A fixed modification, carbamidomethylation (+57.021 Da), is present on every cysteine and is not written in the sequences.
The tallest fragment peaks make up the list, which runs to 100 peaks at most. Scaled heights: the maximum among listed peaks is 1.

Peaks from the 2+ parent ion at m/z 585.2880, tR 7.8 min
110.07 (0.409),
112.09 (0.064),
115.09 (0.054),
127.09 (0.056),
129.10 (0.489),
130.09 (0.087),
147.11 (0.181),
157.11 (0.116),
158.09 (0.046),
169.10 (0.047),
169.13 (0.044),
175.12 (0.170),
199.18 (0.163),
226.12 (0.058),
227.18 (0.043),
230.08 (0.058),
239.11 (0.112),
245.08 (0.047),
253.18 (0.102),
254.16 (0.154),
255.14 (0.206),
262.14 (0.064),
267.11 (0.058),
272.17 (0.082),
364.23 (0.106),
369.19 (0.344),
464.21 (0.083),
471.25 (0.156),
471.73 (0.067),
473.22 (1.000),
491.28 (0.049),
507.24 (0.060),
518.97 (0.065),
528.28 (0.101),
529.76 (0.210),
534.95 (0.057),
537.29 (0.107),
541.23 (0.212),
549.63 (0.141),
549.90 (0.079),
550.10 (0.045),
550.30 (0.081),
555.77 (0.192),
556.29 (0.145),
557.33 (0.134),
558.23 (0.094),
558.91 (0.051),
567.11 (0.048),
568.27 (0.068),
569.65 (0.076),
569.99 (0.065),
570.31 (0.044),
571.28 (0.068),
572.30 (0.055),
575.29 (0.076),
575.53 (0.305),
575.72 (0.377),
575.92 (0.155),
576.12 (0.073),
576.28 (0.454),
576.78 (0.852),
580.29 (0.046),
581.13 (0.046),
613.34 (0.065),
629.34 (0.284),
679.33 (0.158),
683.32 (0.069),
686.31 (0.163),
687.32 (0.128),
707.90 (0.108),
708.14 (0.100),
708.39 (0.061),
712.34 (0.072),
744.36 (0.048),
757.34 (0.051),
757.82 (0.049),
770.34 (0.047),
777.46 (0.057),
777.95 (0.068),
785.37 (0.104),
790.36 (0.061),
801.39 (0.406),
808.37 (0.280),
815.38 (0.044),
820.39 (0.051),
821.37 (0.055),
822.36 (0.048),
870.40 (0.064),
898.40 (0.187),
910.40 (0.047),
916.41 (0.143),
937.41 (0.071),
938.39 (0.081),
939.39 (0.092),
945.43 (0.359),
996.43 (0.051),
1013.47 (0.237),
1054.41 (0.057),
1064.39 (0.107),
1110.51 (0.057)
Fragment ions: y1 +R at 175.12; y2 +P at 272.17; y6 at 629.34; y7 +D at 744.36; y8 +G at 801.39; y9 +D at 916.41; y10 +P at 1013.47; y10++ at 507.24; b2 +RP at 254.16; b3 +D at 369.19; b5 +GD at 541.23; b7 +AA at 683.32; b8 +S at 770.34; b9 +Q at 898.40; y1-H2O at 157.11; y1-NH3 at 158.09; y2-NH3 at 255.14; y10-NH3 at 996.43; a9 at 870.40; precursor-H2O++ at 576.28; precursor-NH3++ at 576.78; immonium R-NH3 at 112.09
Sequences that fit:
* RPDGDAASQPR (0.99)
Intensity explained: 32% | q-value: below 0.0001 | Source protein: Protein-lysine 6-oxidase (Lox, P28301) | Precursor neutral mass: 1168.561 Da

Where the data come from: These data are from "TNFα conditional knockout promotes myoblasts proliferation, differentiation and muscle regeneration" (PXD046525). Derived from Mus musculus. Experimental condition: material: primary myoblasts; genotype: floxed control (Tnf flox); time: 2 days differentiation; extract: nuclear protein fraction. Proteins were digested with trypsin. The instrument in this experiment was Orbitrap Exploris 480; ions were fragmented by HCD.